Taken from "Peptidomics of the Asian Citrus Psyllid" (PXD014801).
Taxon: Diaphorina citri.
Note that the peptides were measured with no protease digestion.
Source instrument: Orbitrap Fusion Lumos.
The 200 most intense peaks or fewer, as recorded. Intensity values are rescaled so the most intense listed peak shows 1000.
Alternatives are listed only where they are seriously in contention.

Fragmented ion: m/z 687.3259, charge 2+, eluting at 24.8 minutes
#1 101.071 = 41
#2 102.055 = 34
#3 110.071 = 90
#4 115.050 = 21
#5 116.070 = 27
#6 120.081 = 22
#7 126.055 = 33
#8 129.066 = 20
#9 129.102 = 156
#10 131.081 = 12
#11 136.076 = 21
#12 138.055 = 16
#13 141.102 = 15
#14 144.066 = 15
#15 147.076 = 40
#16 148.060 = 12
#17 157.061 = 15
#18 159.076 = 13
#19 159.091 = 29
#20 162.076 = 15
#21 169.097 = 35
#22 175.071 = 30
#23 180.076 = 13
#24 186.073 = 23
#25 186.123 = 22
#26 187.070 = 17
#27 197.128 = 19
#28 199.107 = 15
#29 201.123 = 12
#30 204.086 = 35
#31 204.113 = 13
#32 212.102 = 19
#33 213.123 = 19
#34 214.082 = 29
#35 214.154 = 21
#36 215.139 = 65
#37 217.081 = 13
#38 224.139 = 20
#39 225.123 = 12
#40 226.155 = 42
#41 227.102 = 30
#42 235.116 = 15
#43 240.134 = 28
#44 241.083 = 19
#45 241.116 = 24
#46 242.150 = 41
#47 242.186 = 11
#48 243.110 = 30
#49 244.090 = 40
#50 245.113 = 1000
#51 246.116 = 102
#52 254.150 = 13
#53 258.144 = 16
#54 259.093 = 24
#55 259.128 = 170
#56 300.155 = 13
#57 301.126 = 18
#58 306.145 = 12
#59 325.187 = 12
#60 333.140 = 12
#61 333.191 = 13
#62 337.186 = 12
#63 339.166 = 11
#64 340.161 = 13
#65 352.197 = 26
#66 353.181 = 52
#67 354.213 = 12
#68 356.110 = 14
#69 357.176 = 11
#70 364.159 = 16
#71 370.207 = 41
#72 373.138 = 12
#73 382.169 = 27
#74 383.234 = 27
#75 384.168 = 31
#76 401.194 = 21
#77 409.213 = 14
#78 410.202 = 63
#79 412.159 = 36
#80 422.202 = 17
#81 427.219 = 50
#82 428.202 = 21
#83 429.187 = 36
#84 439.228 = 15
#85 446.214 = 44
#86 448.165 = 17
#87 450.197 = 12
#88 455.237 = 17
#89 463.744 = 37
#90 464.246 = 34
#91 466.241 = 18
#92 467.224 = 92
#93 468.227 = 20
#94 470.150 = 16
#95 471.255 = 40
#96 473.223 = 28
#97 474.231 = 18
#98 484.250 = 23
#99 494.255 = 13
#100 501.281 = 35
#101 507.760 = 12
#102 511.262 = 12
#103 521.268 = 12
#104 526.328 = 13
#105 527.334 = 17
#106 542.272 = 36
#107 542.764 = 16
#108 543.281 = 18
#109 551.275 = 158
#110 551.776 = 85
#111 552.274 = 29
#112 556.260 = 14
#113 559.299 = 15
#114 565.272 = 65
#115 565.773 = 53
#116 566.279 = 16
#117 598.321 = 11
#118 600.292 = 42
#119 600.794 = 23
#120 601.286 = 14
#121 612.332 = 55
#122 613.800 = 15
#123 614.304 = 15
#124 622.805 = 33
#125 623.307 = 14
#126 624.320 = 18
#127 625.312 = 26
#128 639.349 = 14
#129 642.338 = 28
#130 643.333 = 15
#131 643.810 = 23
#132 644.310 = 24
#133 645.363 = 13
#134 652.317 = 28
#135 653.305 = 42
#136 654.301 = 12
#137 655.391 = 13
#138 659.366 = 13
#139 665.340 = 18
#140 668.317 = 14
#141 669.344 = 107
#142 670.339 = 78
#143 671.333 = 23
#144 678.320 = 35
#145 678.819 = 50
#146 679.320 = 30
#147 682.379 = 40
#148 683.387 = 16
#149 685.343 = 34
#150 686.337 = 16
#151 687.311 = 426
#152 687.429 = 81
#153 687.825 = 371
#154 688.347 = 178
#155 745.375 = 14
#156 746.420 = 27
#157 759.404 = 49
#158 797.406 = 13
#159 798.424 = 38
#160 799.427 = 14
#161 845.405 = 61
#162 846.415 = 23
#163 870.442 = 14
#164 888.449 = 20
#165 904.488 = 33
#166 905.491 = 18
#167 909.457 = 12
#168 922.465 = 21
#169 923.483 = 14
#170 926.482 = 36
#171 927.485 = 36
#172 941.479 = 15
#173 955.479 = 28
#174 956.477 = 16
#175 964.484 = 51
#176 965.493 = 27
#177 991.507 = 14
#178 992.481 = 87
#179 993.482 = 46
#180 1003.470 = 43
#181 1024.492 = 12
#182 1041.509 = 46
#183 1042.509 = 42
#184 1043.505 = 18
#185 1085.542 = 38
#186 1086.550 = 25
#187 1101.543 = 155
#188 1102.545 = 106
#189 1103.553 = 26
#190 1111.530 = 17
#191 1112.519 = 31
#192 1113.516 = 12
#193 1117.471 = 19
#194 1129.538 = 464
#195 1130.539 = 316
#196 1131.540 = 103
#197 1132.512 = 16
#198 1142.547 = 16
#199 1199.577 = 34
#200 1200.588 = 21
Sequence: SSGTDQLRFHPE - 99%
Mods: none | Elemental formula: C58H88N18O21 | Precursor error: +0.1 ppm | Bonds covered: 11 of 11 | Protein: Uncharacterized protein ZC21.3-like (LOC103518590, A0A3Q0JGE8) | Location: 44-55 | Organism: Diaphorina citri
Peak identities:
Q immonium	101.071
E immonium	102.055
H immonium	110.071
F immonium	120.081
internal GT-CO	131.081
a2+	147.076
y1+	148.060
b2-H2O+	157.061
internal GT	159.076
b2+	175.071
b3-H2O+	214.082
internal QL-CO	214.154
internal TD	217.081
y2-H2O+	227.102
internal HP	235.116
internal QL	242.150
internal DQ	244.090
y2+	245.113
y2+ isotope	246.116
b4+	333.140
internal DQL	357.176
y3-H2O+	364.159
y3+	382.169
b5+	448.165
y7++	463.744
y7++ isotope	464.246
b10-H2O++	556.260
b10++	565.272
b10++ isotope	565.773
b10++ 2nd isotope	566.279
y10++	600.292
y10++ isotope	600.794
b11++	613.800
b11++ isotope	614.304
y11++	643.810
y11++ isotope	644.310
y5-NH3+	668.317
precursor-H2O++	678.320
precursor-H2O++ isotope	678.819
precursor-H2O++ 2nd isotope	679.320
y5+	685.343
y6+	798.424
y6+ isotope	799.427
b8+	845.405
b8+ isotope	846.415
y7-NH3+	909.457
y7+	926.482
y7+ isotope	927.485
a9+	964.484
a9+ isotope	965.493
b9+	992.481
b9+ isotope	993.482
y8-NH3+	1024.492
y8+	1041.509
y8+ isotope	1042.509
y8+ 2nd isotope	1043.505
a10+	1101.543
a10+ isotope	1102.545
a10+ 2nd isotope	1103.553
b10-H2O+	1111.530
b10-NH3+	1112.519
b10-NH3+ isotope	1113.516
b10+	1129.538
b10+ isotope	1130.539
b10+ 2nd isotope	1131.540
y9+	1142.547
y10+	1199.577
y10+ isotope	1200.588